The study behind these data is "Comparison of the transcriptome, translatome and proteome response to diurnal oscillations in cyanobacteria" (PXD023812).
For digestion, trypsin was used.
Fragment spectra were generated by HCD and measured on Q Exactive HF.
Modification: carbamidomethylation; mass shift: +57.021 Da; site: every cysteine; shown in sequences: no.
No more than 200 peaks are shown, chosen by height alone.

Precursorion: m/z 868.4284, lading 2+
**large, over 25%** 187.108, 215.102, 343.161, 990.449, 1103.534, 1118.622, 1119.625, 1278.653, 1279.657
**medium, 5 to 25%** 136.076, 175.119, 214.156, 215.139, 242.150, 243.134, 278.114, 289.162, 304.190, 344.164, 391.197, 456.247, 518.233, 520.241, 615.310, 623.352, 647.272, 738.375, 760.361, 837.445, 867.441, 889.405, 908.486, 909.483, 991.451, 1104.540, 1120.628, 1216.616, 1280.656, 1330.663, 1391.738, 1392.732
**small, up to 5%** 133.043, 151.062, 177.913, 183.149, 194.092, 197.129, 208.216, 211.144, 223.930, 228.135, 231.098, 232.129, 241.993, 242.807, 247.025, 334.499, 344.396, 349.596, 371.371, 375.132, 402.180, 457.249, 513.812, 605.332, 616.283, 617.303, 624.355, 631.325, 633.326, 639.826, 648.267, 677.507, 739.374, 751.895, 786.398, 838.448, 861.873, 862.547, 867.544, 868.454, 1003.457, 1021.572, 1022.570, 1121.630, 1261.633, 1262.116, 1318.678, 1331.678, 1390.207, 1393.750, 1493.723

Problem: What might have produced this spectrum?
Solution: EIYNLITEIENDNR (secure)

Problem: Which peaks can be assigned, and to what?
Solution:
990.449	y(8)
1103.534	y(9)
991.451	y(8) isotope
215.139	a(2)
1104.540	y(9) isotope
760.361	y(6)
889.405	y(7)
136.076	immonium Y
289.162	y(2)
1216.616	y(10)
520.241	b(4)
647.272	y(5)
243.134	b(2)
175.119	y(1)
615.310	b(5)-H2O
391.197	int(IYN)
518.233	y(4)
1330.663	y(11)
633.326	b(5)
605.332	a(5)
1493.723	y(12)
Another precursor seems to contribute: DVQICPIAVDTTVFR, 2+, precursor 867.45. Ions: b(2) 215.102, b(3) 343.161, b(4) 456.247, y(5) 623.352, y(6) 738.375, y(7) 837.445, y(8) 908.486, y(9) 1021.572, y(10) 1118.622, y(11) 1278.653, y(12) 1391.738